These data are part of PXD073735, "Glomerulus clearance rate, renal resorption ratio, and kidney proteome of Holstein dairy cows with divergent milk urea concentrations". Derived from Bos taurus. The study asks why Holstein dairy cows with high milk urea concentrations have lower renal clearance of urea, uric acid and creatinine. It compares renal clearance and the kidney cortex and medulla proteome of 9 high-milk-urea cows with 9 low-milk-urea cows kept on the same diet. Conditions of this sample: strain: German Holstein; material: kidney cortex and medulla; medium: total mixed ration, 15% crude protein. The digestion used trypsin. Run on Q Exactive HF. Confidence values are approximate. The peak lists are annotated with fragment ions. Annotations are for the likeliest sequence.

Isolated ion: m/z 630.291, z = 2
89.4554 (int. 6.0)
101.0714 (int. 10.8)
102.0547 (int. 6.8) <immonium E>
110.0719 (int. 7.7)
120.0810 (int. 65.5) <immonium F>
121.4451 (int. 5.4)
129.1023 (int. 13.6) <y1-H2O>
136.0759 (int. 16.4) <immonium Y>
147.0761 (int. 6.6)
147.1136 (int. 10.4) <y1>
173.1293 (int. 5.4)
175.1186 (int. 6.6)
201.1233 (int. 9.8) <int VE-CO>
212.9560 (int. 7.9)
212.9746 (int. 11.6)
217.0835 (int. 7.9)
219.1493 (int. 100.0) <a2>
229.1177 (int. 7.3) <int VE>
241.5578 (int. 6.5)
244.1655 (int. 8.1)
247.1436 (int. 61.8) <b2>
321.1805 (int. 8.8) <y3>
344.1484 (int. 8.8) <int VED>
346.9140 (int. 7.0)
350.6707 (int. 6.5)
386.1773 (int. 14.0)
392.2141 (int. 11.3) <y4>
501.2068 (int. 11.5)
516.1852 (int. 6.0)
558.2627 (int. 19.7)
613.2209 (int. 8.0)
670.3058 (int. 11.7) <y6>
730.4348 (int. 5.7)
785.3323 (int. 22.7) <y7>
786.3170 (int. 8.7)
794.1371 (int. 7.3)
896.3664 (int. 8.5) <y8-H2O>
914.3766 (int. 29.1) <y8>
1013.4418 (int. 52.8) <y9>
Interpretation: FVVEDYDASSK - 99%
Mods: none
Monoisotopic mass: 1258.5717 Da
Bonds covered: 7 of 10
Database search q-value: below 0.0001
Protein match: 1-phosphatidylinositol 4,5-bisphosphate phosphodiesterase delta-1 (PLCD1, P10895)
Location: 702-712
Measured neutral mass: 1258.567 Da
Order not fixed by the main ion series: F1-V2, Y6-D7